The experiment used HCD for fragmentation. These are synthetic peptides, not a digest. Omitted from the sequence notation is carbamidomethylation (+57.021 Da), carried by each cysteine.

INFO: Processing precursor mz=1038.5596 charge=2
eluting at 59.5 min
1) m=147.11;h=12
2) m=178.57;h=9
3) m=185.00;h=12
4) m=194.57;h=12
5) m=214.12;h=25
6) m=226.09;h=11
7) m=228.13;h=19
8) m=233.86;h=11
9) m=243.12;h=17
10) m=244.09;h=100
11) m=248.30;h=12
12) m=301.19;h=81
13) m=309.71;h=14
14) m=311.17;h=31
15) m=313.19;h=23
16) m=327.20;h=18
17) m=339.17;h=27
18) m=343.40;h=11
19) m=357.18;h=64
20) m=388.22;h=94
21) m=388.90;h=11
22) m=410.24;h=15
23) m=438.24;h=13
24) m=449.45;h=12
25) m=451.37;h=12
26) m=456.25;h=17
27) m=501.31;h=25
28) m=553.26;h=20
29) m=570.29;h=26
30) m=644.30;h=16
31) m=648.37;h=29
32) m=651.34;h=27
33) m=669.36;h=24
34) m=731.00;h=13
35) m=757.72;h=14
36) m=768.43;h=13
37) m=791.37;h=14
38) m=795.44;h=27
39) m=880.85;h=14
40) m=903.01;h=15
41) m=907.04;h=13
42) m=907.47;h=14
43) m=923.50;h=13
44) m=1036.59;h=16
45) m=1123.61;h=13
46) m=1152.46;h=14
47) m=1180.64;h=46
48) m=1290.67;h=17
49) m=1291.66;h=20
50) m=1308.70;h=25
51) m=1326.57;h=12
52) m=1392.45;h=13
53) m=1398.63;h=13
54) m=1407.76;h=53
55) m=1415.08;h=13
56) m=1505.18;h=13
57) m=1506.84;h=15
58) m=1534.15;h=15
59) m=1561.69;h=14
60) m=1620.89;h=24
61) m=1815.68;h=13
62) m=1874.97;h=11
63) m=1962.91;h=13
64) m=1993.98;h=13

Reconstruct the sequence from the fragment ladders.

The precursor at m/z 1038.5596 with charge 2+ has a neutral mass of 2075.105 Da.

y ladder as read from the C-terminus, with water plus a proton (19.018) as the base:
y1 147.11: +128.09 = K
y3 301.19: +154.08 = a gap consistent with G + P
y4 388.22: +87.03 = S
y5 501.31: +113.09 = L/I
y6 648.37: +147.06 = F
y7 795.44: +147.07 = F
y8 923.50: +128.06 = Q
y9 1036.59: +113.09 = L/I
y10 1123.61: +87.02 = S
y11 1180.64: +57.03 = G
y12 1308.70: +128.06 = Q
y13 1407.76: +99.06 = V
y14 1506.84: +99.08 = V
y15 1620.89: +114.05 = N
Interval from the last y ion to the full peptide (MH+): 455.22 = unidentified residues

The b ions, taken from the N-terminus, build up from a proton (1.007):
b2 244.09: +243.08 = a gap consistent with D + Q, or E + N, or G + W
b3 357.18: +113.09 = L/I
b4 456.25: +99.07 = V
b5 570.29: +114.04 = N
b6 669.36: +99.07 = V
b7 768.43: +99.07 = V

That gives [gap 243.08]LVNVVQGSLQFFLS[gap 154.08]K; these steps do not settle the rest. Leu and Ile weigh the same, so both are written L.

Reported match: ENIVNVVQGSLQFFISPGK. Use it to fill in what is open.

EN accounts for the 243.08 gap (calc. 243.086).
PG accounts for the 154.08 gap (calc. 154.074).
Whole peptide: calculated 2075.105 Da, measured 2075.105.

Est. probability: 99%
Explained peaks: 244.09 b2 | 388.22 y4 | 301.19 y3 | 357.18 b3 | 1407.76 y13 | 1180.64 y11 | 648.37 y6 | 339.17 b3-H2O | 795.44 y7 | 651.34 b6-H2O | 570.29 b5 | 1308.70 y12 | 214.12 internal-VN | 501.31 y5 | 1620.89 y15 | 669.36 b6 | 313.19 internal-VNV | 553.26 b5-NH3 | 1291.66 y12-NH3 | 228.13 internal-NI | 327.20 internal-NIV | 456.25 b4 | 1290.67 y12-H2O | 1036.59 y9 | 1506.84 y14 | 438.24 b4-H2O | 768.43 b7 | 1123.61 y10 | 923.50 y8 | 147.11 y1 | 226.09 b2-H2O